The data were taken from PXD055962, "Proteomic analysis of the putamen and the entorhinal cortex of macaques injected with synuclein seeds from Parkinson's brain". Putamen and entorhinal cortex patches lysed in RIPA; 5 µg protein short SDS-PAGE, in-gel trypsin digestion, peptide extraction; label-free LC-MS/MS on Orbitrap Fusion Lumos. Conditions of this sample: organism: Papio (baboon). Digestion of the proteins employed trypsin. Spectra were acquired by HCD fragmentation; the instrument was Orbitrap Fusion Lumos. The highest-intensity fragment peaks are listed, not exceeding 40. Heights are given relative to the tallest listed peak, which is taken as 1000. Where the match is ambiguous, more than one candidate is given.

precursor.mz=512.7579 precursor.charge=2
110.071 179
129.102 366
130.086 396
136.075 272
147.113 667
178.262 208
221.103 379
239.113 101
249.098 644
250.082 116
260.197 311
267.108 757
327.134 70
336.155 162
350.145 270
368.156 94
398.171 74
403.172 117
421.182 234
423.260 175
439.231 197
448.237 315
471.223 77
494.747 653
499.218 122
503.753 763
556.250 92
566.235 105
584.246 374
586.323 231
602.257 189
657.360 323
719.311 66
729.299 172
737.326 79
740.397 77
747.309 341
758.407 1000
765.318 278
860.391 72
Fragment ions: 110.071 Imm-H; 129.102 y1-H2O; 130.086 y1-NH3; 136.075 Imm-Y; 147.113 y1; 239.113 a2; 249.098 b2-H2O; 260.197 y2; 267.108 b2; 327.134 int(YY); 336.155 int(TAY); 350.145 b3-H2O; 368.156 b3; 398.171 int(AYY); 421.182 b4-H2O; 423.260 y3; 439.231 y7-H2O 2+; 448.237 y7 2+; 499.218 int(TAYY); 503.753 prec-H2O 2+; 584.246 b5-H2O; 586.323 y4; 602.257 b5; 657.360 y5; 737.326 a6; 740.397 y6-H2O; 747.309 b6-H2O; 758.407 y6; 765.318 b6; 860.391 b7-H2O
Putative IDs:
  EHTAYYIK 99%
Molecular formula: C48H69N11O14 | Intensity explained: 82% | Bond coverage: 7 of 7 | Protein match: Cytochrome b-c1 complex subunit 1, mitochondrial (UQCRC1, A0A2I3NGA8) | Order not shown by the fragments: none